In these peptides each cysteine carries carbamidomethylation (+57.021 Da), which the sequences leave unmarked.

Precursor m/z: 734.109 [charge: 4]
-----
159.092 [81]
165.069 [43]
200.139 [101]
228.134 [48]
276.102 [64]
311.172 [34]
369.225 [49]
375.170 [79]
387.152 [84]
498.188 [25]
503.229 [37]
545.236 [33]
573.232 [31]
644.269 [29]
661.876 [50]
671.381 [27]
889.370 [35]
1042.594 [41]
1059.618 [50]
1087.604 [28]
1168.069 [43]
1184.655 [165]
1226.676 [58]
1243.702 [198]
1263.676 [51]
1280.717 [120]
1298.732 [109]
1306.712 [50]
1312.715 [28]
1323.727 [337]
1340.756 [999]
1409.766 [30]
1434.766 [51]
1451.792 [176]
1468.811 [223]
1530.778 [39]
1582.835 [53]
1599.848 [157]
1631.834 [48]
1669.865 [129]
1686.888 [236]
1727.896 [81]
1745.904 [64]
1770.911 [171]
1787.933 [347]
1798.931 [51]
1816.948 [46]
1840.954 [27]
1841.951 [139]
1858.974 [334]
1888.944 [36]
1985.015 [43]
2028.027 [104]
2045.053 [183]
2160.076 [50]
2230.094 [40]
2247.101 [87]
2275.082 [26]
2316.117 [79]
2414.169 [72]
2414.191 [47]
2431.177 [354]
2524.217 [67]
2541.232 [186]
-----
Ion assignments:
m/z 1340.76: y12+
m/z 2431.18: y22+
m/z 1787.93: y16+
m/z 1323.73: y12-NH3+
m/z 1858.97: y17+
m/z 1686.89: y15+
m/z 1468.81: y13+
m/z 1243.70: y11+
m/z 2541.23: y23-H2O+
m/z 2045.05: y18+
m/z 1451.79: y13-NH3+
m/z 1770.91: y16-NH3+
m/z 1599.85: y14+
m/z 1841.95: y17-NH3+
m/z 1669.87: y15-NH3+
m/z 2028.03: y18-NH3+
m/z 200.14: a2+
m/z 2247.10: y20+
m/z 387.15: internal-PSSD
m/z 159.09: imm(W)
m/z 375.17: b3+
m/z 2316.12: y21-H2O+
m/z 2414.17: y22-NH3+
m/z 276.10: internal-M[+15.9949]Q
m/z 1226.68: y11-NH3+
m/z 1582.84: y14-NH3+
m/z 2160.08: y19+
m/z 1059.62: y9+
m/z 661.88: y12-H2O++
m/z 369.23: y3+
m/z 228.13: b2+
m/z 1042.59: y9-NH3+
m/z 2230.09: y20-NH3+
m/z 503.23: b4+
m/z 889.37: b8+
m/z 311.17: b3-CH4SO+
m/z 573.23: internal-PSSDW
m/z 644.27: internal-PSSDWA
m/z 1840.95: y17-H2O+
Potential peptides:
* NLM[+15.9949]QPSSDWATSMQPPSPPRPSRPPR [confident, 99%]
Modified residues: oxidation on M3
Chemical formula: C125H197N39O39S2
Calculated mass: 2932.4072 Da
Bond coverage: 15 of 25

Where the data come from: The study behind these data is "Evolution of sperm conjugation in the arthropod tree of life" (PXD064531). Spermatostyles microdissected from seminal vesicles, sperm removed, solubilised in Laemmli buffer, separated by SDS-PAGE into 4 slices, in-gel trypsin digestion; nanoLC C18 90 min gradient on Orbitrap Fusion Lumos, data-dependent top-20 CID MS/MS. Recorded for this sample: organism: Cuerna striata; material: spermatostyles (pooled from several males); extract: SDS-PAGE gel slice, in-gel tryptic digest; fraction: gel slice 2. The digesting enzyme was trypsin. MS used: Orbitrap Fusion Lumos.